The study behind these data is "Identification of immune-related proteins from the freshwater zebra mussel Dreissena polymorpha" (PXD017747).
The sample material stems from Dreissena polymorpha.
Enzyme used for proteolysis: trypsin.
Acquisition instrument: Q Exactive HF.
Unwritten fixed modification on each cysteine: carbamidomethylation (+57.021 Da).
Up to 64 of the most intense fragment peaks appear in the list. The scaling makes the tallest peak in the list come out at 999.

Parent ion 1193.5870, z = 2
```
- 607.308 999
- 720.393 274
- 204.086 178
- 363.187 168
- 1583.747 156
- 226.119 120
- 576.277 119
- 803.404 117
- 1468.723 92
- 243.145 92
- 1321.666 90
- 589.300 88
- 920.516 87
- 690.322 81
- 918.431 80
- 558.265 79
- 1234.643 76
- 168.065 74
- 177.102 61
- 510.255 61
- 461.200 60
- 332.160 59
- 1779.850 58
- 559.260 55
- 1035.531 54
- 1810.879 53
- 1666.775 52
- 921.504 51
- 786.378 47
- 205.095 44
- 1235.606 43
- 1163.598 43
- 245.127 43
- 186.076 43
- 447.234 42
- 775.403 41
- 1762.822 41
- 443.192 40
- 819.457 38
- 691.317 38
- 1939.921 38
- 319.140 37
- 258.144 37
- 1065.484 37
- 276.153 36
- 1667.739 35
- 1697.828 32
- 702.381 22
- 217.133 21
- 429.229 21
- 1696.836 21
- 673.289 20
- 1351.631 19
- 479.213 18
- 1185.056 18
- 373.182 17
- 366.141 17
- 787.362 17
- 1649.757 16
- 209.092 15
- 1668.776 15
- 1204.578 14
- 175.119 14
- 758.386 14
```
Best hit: GFNKENIDFSAQDTVLPFSEK
Conf.: 99%
PTMs: none
Elemental formula: C107H160N26O36
Monoisotopic mass: 2385.1489 Da
Intensity explained: 82%
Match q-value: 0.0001
From protein: Uncharacterized protein (DPMN_108189, A0A9D4QKP6)
Order not shown by the fragments: G1-F2, E20-K21
Peak annotations:
- a2, 177.10
- b2, 205.10
- int PF-28, 217.13
- int NK, 243.15
- int PF, 245.13
- y2-18, 258.14
- y2, 276.15
- b3, 319.14
- int PFS, 332.16
- y3, 363.19
- b4-18, 429.23
- b4, 447.23
- int PFSE, 461.20
- y4, 510.26
- b5-18, 558.27
- b5-17, 559.26
- b5, 576.28
- y5-18, 589.30
- y5, 607.31
- b6-17, 673.29
- b6, 690.32
- y6-18, 702.38
- y6, 720.39
- b7-17, 786.38
- b7, 803.40
- y7, 819.46
- b8, 918.43
- y8, 920.52
- y9, 1035.53
- b9, 1065.48
- y10, 1163.60
- precursor-17^2, 1185.06
- y11, 1234.64
- y12, 1321.67
- b12, 1351.63
- y13, 1468.72
- y14, 1583.75
- b15-17, 1649.76
- b15, 1666.78
- y15, 1696.84
- y15 M+1, 1697.83
- b16-17, 1762.82
- b16, 1779.85
- y16, 1810.88
- y17, 1939.92